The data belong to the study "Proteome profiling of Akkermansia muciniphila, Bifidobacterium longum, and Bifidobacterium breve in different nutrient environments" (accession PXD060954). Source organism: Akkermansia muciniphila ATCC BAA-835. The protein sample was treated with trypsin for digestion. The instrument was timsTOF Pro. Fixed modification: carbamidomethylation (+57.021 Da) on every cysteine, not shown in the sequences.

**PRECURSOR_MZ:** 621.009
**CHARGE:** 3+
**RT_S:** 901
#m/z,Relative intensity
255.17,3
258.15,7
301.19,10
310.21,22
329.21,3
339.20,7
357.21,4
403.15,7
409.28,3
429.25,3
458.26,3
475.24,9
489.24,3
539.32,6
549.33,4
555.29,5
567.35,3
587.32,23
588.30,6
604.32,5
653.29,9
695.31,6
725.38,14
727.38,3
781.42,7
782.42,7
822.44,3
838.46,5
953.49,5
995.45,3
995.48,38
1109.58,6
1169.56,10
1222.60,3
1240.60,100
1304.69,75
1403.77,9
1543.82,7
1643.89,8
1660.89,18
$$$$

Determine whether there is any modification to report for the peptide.
Modifications to report: none.

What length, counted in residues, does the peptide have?
The peptide is 19 residues long.

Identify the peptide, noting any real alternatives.
TVVGTVPVLPSSHGTQPGK - 99%

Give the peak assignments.
301.19 y3, 339.20 b4-H2O, 357.21 b4, 409.28 int VPVL, 429.25 y4, 458.26 b5, 489.24 y10-H2O²⁺, 539.32 b6-H2O, 587.32 y6, 604.32 y12²⁺, 781.42 y16²⁺, 822.44 y17-NH3²⁺, 995.48 y10, 1304.69 y13, 1403.77 y14, 1543.82 b16-NH3, 1643.89 y17-NH3, 1660.89 y17
Looks chimeric with: ASEDLHLGWGR (2+), giving 475.24 y4, 653.29 b6, 725.38 y6, 838.46 y7, 1169.56 y10